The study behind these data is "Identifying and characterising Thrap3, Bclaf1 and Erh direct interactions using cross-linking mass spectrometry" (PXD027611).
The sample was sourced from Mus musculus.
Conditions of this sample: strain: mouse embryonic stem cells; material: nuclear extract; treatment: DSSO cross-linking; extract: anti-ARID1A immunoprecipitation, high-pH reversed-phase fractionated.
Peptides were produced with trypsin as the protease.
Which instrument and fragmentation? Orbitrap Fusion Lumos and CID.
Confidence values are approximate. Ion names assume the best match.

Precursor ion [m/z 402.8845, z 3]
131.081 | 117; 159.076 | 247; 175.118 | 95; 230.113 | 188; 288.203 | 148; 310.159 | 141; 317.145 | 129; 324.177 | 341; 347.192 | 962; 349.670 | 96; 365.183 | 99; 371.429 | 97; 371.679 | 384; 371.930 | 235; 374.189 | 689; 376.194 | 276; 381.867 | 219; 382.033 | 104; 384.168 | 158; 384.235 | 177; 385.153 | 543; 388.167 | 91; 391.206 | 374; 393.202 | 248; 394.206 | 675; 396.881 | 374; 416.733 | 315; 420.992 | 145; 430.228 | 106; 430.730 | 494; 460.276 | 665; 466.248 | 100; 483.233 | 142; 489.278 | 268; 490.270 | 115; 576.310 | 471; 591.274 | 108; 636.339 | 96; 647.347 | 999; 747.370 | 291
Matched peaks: 310.159 is b5²⁺, 347.192 is y3, 365.183 is b6-H2O²⁺, 374.189 is b6²⁺, 396.881 is prec-H2O³⁺, 430.730 is b7²⁺, 460.276 is y4, 466.248 is b8²⁺, 483.233 is y8²⁺, 490.270 is b4, 747.370 is b6
Hits:
1) KLTM[Oxidation]EQIAEK - confident
Theoretical neutral mass: 1205.6326 Da
Error: -0.7 ppm
Matched intensity: 35%
Backbone bonds with an ion: 6 of 9
Taxon: Mus musculus
Neutral mass: 1205.632 Da
Residues the ladder does not order: K1-L2, T3-M4, E9-K10